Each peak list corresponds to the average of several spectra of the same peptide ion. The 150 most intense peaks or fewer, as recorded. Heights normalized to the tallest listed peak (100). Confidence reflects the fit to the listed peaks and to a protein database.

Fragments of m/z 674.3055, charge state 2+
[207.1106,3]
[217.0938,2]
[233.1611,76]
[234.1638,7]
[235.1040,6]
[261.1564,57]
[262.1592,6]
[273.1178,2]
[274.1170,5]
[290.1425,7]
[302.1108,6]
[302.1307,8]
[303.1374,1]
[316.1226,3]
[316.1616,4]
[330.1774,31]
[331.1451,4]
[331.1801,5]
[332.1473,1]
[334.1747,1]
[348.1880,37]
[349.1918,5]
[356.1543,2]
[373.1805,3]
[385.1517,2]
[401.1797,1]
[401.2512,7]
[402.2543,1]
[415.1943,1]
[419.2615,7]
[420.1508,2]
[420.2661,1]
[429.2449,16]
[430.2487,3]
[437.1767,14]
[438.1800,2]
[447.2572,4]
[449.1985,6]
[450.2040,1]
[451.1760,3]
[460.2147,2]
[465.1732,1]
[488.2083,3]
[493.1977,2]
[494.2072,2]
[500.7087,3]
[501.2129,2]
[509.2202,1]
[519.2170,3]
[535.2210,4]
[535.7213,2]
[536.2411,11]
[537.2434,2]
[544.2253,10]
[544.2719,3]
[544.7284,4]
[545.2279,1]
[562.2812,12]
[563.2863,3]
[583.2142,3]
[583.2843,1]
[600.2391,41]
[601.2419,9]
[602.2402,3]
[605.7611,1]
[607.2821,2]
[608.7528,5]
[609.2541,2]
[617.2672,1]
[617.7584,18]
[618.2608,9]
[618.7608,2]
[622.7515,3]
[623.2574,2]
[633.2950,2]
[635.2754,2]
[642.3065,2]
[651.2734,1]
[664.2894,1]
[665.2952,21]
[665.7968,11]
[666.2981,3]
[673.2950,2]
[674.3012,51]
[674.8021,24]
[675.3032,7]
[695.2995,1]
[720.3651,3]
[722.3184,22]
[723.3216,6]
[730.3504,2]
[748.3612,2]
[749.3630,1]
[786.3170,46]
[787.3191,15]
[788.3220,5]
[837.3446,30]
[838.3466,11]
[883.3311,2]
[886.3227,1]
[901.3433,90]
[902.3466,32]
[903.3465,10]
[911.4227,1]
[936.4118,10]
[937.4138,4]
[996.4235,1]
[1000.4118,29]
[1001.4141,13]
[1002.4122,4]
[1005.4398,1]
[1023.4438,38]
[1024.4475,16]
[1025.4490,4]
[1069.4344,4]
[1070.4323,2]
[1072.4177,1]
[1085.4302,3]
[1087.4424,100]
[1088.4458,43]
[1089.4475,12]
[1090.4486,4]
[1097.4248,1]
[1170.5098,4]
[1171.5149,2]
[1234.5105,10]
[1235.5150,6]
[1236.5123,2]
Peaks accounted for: int. FS-28 at 207.1106, int. FS-18 at 217.0938, a2 at 233.1611, a2 iso1 at 234.1638, int. FS at 235.1040, b2 at 261.1564, b2 iso1 at 262.1592, y2-17 at 273.1178, int. DW-28 at 274.1170, y2 at 290.1425, int. DW at 302.1108, int. SVD at 302.1307, int. SVD iso1 at 303.1374, int. FSV-18 at 316.1616, b3-18 at 330.1774, b3-18 iso1 at 331.1801, int. FSV at 334.1747, b3 at 348.1880, b3 iso1 at 349.1918, y3-64 at 373.1805, y5-17^2 at 385.1517, int. VDW at 401.1797, a4 at 419.2615, y3-17 at 420.1508, a4 iso1 at 420.2661, b4-18 at 429.2449, b4-18 iso1 at 430.2487, y3 at 437.1767, y3 iso1 at 438.1800, b4 at 447.2572, int. FSVD at 449.1985, int. FSVD iso1 at 450.2040, y6^2 at 451.1760, int. DWY at 465.1732, int. SVDW at 488.2083, y7^2 at 500.7087, y7^2 iso1 at 501.2129, y8-18^2 at 535.2210, y8-18^2 iso1 at 535.7213, y4-64 at 536.2411, y4-64 iso1 at 537.2434, y8^2 at 544.2253, b5-18 at 544.2719, y8^2 iso1 at 544.7284, y8^2 iso2 at 545.2279, b5 at 562.2812, b5 iso1 at 563.2863, y4-17 at 583.2142, y4 at 600.2391, y4 iso1 at 601.2419, y4 iso2 at 602.2402, y9-18^2 at 608.7528, y9-18^2 iso1 at 609.2541, y9^2 at 617.7584, y9^2 iso1 at 618.2608, y9^2 iso2 at 618.7608, prec-64^2 at 642.3065, prec-18^2 at 665.2952, prec-18^2 iso1 at 665.7968, prec-18^2 iso2 at 666.2981, prec^2 at 674.3012, prec^2 iso1 at 674.8021, prec^2 iso2 at 675.3032, a6 at 720.3651, y5-64 at 722.3184, y5-64 iso1 at 723.3216, b6-18 at 730.3504, b6 at 748.3612, b6 iso1 at 749.3630, y5 at 786.3170, y5 iso1 at 787.3191, y5 iso2 at 788.3220, y6-64 at 837.3446, y6-64 iso1 at 838.3466, y6-18 at 883.3311, y6 at 901.3433, y6 iso1 at 902.3466, y6 iso2 at 903.3465, b7 at 911.4227, y7-64 at 936.4118, y7-64 iso1 at 937.4138, y7 at 1000.4118, y7 iso1 at 1001.4141, y7 iso2 at 1002.4122, y8-64 at 1023.4438, y8-64 iso1 at 1024.4475, y8-64 iso2 at 1025.4490, y8-18 at 1069.4344, y8-18 iso1 at 1070.4323, y8 at 1087.4424, y8 iso1 at 1088.4458, y8 iso2 at 1089.4475, y8 iso3 at 1090.4486, y9-64 at 1170.5098, y9-64 iso1 at 1171.5149, y9 at 1234.5105, y9 iso1 at 1235.5150, y9 iso2 at 1236.5123
Sequences that fit:
1. LFSVDWYM(+15.99)DR	0.99
Formula: C62H86N14O18S
Backbone bonds with an ion: 8 of 9
Protein: Phosphoenolpyruvate carboxylase 1 (PEP1, P04711)
Organism: Zea mays

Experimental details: Sample from Zea mays. Fragmentation by CID.